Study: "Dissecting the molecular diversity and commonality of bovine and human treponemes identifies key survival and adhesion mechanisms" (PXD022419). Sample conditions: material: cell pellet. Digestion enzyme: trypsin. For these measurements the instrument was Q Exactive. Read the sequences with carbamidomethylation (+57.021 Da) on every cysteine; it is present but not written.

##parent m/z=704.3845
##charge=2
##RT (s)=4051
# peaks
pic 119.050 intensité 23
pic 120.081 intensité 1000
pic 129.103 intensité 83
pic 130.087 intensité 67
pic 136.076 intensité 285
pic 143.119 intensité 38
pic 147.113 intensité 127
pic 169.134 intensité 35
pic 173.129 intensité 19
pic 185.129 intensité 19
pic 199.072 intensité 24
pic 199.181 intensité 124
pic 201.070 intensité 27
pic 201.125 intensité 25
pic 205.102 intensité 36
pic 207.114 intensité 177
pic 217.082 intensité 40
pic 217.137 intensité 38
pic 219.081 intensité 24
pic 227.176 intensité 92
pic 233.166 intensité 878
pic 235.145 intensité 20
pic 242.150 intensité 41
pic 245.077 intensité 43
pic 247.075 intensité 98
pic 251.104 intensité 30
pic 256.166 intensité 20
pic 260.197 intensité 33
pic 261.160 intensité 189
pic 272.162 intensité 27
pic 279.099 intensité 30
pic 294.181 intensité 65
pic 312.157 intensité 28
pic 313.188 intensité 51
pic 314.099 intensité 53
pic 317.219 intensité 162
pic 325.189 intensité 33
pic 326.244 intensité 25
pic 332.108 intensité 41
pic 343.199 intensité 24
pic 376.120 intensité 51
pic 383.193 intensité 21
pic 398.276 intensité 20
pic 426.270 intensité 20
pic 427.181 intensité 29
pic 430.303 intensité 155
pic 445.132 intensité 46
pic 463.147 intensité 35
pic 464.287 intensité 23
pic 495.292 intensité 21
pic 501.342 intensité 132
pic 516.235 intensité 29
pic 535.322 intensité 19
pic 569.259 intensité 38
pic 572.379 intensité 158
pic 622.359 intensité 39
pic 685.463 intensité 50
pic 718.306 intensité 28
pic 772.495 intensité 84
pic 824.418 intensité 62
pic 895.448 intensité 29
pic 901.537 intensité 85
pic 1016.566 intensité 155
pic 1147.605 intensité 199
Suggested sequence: FIMDESIAALGIK (99%)
Modifications: none
Mass error: +4.6 ppm
Explained intensity: 73%
Cleavages seen: 11 of 12
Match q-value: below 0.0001
Source protein: B3/B4 tRNA-binding domain-containing protein (HMPREF9195_00826, A0AA87NMK3)
Location: 3-15
Order not shown by the fragments: F1-I2
Peak assignments: imm(F) 120.081; a(2) 233.166; y(11) 1147.605; b(2) 261.160; y(3) 317.219; y(6) 572.379; y(4) 430.303; y(10) 1016.566; y(5) 501.342; y(1) 147.113; int(MD) 247.075; y(9) 901.537; y(8) 772.495; y(1)-H2O 129.103; y(1)-NH3 130.087; int(DES-H2O) 314.099; int(AALG) 313.188; int(MDE) 376.120; y(7) 685.463; int(DE) 245.077; int(DES) 332.108; int(ALG) 242.150; int(ES) 217.082; int(MDES) 463.147; y(2) 260.197; int(SIA) 272.162; int(SI) 201.125; int(SIAA) 343.199; int(ES-H2O) 199.072; int(MD-CO) 219.081; int(IAA) 256.166; int(IA) 185.129; int(SI-CO) 173.129
Probable co-eluting peptide: IIVYDTTMDYASDSAGLFK (3+, m/z 704.01): b(2) 227.176; y(2) 294.181; b(3) 326.244; y(4) 464.287; y(5) 535.322; y(6) 622.359; y(8) 824.418